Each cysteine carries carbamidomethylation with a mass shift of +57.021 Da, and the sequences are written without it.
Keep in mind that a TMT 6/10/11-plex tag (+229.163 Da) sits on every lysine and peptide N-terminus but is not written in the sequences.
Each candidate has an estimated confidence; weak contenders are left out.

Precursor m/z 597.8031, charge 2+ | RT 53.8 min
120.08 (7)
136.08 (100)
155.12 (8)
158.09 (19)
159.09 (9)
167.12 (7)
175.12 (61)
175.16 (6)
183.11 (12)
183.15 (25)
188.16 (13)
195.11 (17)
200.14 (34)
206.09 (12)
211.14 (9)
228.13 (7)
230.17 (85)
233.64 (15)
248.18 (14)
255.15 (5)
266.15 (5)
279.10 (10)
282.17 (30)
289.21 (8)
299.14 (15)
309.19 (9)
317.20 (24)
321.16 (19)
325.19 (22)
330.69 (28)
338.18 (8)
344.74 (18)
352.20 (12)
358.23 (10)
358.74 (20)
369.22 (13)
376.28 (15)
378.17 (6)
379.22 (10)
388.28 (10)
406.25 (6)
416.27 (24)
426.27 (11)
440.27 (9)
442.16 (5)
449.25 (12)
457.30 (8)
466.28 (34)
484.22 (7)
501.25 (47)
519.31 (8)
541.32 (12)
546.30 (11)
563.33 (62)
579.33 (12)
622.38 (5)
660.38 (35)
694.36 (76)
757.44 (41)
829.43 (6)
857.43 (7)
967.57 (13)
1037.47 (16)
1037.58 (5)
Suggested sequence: SVYDYYR
Chance of being right: 99%
Competing matches: none found
Calculated monoisotopic mass: 1193.5920 Da
Precursor error: -0.3 ppm
Intensity explained: 43%
Neutral mass: 1193.592 Da
Order taken from the database: none
Peak identities:
136.08  immonium Y
158.09  y1-NH3+
175.12  y1+
230.17  cleaved tag
289.21  a1+
317.20  b1+
321.16  y2-NH3+
338.18  y2+
378.17  int(VYD)
388.28  a2+
416.27  b2+
442.16  int(YDY)
484.22  y3-NH3+
501.25  y3+
579.33  b3+
694.36  b4+
829.43  a5+
857.43  b5+

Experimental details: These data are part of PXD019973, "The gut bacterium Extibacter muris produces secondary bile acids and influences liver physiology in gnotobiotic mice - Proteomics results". Sample: Mus musculus. Mice were colonized from birth with the minimal microbiota Oligo-MM with or without Extibacter muris and fed a low-fat or high-fat diet for eight weeks. Liver proteomes were measured by TMT-labelled untargeted proteomics to assess the effect of E. muris colonization. The sample: material: liver. The protease here was trypsin. These spectra were measured on Q Exactive HF.